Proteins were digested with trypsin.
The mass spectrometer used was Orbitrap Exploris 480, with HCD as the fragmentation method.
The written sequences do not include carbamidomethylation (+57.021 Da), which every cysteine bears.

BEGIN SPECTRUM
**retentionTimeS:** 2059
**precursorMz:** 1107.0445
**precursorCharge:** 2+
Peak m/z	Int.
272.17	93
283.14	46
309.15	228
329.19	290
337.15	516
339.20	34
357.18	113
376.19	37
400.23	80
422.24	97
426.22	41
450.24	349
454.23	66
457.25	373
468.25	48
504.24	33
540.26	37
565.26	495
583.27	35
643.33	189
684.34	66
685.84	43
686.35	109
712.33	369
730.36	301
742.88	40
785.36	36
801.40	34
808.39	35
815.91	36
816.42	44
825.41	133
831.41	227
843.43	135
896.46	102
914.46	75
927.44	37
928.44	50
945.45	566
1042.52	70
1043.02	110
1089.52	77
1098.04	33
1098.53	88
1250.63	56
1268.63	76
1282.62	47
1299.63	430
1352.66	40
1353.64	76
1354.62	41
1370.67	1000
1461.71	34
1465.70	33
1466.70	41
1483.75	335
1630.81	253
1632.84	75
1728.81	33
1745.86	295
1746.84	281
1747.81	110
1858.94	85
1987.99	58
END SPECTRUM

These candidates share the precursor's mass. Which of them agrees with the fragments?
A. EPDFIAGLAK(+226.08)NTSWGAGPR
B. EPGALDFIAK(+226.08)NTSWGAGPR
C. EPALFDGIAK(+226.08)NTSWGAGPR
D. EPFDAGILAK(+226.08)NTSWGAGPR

The peptide is EPGALDFIAK(+226.08)NTSWGAGPR (B).

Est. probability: 90%
Fragment matches: y2 at 272.17 | internal GAGP at 283.14 | y3 at 329.19 | b4-H2O at 337.15 | internal PGAL at 339.20 | internal GALD at 357.18 | internal LDF at 376.19 | y4 at 400.23 | internal AK(+226.08) at 426.22 | b5-H2O at 450.24 | internal PGALD at 454.23 | y5 at 457.25 | b5 at 468.25 | internal AK(+226.08)N at 540.26 | b6-H2O at 565.26 | b6 at 583.27 | y6 at 643.33 | y11++ at 685.84 | b7-H2O at 712.33 | y7 at 730.36 | y13++ at 815.91 | y13++ isotope at 816.42 | b8-H2O at 825.41 | y8 at 831.41 | b8 at 843.43 | b9-H2O at 896.46 | b9 at 914.46 | y9-H2O at 927.44 | y9-NH3 at 928.44 | y9 at 945.45 | y18++ at 1042.52 | y18++ isotope at 1043.02 | precursor-H2O++ at 1098.04 | precursor-NH3++ at 1098.53 | b10-H2O at 1250.63 | b10 at 1268.63 | y10 at 1299.63 | y11-H2O at 1352.66 | y11-NH3 at 1353.64 | y11 at 1370.67 | b12-H2O at 1465.70 | b12-NH3 at 1466.70 | b12 at 1483.75 | y13 at 1630.81 | y14-NH3 at 1728.81 | y14 at 1745.86 | y15 at 1858.94